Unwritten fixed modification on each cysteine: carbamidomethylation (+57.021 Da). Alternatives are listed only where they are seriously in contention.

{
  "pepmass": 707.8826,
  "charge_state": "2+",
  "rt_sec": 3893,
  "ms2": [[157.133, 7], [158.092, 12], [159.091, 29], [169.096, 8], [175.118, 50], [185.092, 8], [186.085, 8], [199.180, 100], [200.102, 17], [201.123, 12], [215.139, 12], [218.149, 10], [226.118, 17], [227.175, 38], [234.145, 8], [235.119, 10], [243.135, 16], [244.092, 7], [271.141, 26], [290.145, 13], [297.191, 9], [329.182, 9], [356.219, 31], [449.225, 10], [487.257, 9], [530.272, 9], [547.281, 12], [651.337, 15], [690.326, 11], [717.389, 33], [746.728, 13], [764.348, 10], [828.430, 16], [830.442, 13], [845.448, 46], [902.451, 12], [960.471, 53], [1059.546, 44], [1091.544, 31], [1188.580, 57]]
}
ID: unassigned
Measured neutral mass: 1413.751 Da

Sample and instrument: Shipboard incubation experiments with natural coastal Antarctic phytoplankton communities tested whether zinc, iron and vitamin B12 limit growth. Seawater was amended with iron, zinc, B12, combinations, or the iron chelator desferrioxamine B, and the biomass was analysed by metaproteomics to detect zinc and iron stress proteins. Cleavage enzyme: trypsin. Acquisition instrument: Orbitrap Fusion.